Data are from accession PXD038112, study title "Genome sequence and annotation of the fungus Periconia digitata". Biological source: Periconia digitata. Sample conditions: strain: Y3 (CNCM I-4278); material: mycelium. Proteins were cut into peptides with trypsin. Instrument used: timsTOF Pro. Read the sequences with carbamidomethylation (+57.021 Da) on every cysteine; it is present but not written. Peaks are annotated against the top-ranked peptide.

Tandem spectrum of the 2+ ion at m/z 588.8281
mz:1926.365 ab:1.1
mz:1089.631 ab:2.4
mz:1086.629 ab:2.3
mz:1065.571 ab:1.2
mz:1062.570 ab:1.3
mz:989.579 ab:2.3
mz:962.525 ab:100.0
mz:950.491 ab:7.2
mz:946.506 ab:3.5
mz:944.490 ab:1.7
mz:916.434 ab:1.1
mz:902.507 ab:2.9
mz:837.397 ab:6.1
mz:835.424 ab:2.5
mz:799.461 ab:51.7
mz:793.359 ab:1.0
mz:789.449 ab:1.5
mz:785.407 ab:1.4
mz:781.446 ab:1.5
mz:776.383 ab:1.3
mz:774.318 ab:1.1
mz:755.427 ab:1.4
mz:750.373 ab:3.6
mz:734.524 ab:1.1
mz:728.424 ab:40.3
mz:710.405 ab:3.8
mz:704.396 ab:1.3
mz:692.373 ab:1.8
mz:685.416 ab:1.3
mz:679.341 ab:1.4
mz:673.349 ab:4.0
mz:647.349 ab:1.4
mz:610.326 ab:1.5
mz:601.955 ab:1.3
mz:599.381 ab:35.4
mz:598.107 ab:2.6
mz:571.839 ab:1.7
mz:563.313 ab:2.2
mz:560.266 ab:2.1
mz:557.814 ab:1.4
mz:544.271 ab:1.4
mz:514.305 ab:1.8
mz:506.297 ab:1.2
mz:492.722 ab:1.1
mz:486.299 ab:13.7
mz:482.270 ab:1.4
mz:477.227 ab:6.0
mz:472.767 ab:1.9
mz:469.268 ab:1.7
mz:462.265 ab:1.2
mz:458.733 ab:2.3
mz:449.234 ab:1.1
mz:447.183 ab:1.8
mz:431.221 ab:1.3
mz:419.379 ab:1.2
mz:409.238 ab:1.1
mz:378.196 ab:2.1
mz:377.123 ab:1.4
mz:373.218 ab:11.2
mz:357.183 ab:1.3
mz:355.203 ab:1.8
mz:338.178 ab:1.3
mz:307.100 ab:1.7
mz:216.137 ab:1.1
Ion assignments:
y3-H2O 355.203
y3 373.218
b3 378.196
b4-H2O 431.221
b4 449.234
y4-NH3 469.268
y8-H2O++ 472.767
int(IYAE) 477.227
y4 486.299
b5-H2O 560.266
y5 599.381
b6-H2O 673.349
y6-H2O 710.405
y6 728.424
y7-H2O 781.446
y7 799.461
y8 962.525
Matches:
1) TIYAELLPTR - very high, 99%
Molecular formula: C54H89N13O16
Bonds covered: 6 of 9
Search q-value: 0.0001
From protein: Uncharacterized protein (PDIGIT_LOCUS889, A0A9W4XJX7)
Position in protein: 151-160
Species: Periconia digitata
Order not fixed by the main ion series: T1-I2, P8-R10